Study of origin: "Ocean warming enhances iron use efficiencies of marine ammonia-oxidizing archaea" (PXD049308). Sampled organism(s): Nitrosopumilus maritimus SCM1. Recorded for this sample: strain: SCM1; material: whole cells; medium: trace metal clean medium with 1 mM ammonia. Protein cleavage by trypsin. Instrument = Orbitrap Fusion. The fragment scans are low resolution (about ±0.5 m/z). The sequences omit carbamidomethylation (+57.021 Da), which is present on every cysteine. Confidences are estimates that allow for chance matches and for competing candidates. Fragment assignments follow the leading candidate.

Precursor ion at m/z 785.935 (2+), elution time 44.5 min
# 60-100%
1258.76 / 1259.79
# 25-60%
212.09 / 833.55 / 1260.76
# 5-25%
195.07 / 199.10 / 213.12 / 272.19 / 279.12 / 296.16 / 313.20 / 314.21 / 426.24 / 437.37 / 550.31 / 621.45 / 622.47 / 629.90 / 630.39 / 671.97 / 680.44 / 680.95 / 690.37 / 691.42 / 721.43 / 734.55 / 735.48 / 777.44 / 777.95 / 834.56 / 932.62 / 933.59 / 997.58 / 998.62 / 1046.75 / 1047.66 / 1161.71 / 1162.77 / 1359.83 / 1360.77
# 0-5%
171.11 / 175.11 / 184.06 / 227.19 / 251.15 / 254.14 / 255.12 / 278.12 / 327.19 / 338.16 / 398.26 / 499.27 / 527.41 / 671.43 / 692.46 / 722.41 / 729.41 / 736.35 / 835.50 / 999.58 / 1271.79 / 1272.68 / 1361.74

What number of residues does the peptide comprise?
Residue count: 14.

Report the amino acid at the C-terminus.
Arginine [R].

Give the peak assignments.
175.11 is y1; 338.16 is y2; 437.37 is y3; 550.31 is y4; 621.45 is y5; 734.55 is y6; 833.55 is y7; 1046.75 is y9; 1161.71 is y10; 1258.76 is y11; 629.90 is y11++; 1359.83 is y12; 680.44 is y12++; 212.09 is b2; 313.20 is b3; 671.43 is y12-H2O++; 195.07 is b2-NH3; 296.16 is b3-NH3; 721.43 is b7-NH3; 184.06 is a2; 622.47 is y5 isotope; 722.41 is b7-NH3 isotope; 735.48 is y6 isotope; 834.56 is y7 isotope; 1047.66 is y9 isotope; 1162.77 is y10 isotope; 1259.79 is y11 isotope; 1360.77 is y12 isotope

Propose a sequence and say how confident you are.
NPTPDNVVLALVYR
Assignment confidence: 99%

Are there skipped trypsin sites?
Zero missed sites.

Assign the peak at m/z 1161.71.
Ion y10 is the peak at m/z 1161.71: the last 10 residues (DNVVLALVYR), charge 1+.

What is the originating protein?
Uncharacterized protein (Nmar_0373, A9A570), residues 70 to 83.